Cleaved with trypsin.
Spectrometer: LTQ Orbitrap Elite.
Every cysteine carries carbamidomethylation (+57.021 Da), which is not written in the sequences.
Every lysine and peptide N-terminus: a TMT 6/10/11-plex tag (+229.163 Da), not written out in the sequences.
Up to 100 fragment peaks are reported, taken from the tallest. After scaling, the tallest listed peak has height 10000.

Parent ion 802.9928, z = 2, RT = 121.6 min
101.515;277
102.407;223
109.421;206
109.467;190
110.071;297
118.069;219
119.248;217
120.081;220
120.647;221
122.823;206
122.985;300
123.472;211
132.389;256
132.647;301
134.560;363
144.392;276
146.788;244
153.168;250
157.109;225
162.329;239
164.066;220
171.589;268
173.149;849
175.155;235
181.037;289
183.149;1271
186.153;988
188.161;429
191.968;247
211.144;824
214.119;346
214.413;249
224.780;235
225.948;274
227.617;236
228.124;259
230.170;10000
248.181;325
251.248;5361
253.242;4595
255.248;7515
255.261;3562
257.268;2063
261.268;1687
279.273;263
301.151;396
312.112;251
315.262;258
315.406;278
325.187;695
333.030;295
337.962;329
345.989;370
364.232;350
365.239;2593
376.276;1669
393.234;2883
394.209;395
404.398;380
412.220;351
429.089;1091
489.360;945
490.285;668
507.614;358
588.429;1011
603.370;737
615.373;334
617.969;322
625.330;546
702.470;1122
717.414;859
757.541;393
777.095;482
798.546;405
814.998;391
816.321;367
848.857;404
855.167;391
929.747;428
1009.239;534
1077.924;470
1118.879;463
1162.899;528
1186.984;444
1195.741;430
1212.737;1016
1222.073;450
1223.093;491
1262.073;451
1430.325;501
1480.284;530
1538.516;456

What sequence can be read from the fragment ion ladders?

Converting the precursor at m/z 802.9928 (2+) to neutral mass gives 1603.971 Da.

y series from the C-terminal end, starting value H2O + H+ (19.018):
y1 376.276: +357.258 = K(+229.16)
y2 489.360: +113.084 = L/I
y3 588.429: +99.069 = V
y4 702.470: +114.041 = N
Last y -> MH+ (whole peptide): 902.51 = a gap that this step does not resolve

b ladder as read from the N-terminus, with a proton (1.007) as the base:
b1 393.234: +392.227 = Y with the terminal +229.16
b2 490.285: +97.051 = P
b3 603.370: +113.085 = L/I
b4 717.414: +114.044 = N

Given the precursor mass, the b ion at 717.414 and the y ion at 702.470 break bonds that are 186.10 apart: maybe S + V; order not shown

Reading, N- to C-terminus: YPLN[gap 186.10]NVLK (unresolved stretches are given as masses). L stands for leucine or isoleucine, which have the same mass.

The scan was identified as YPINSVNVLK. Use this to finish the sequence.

186.10: SV, 186.100 by calculation
The peptide's calculated mass is 1603.970 Da.

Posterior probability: 99%
Assigned peaks:
cleaved tag 230.170
a1 365.239
y1 376.276
b1 393.234
y2 489.360
b2 490.285
y3 588.429
b3 603.370
y4 702.470
b4 717.414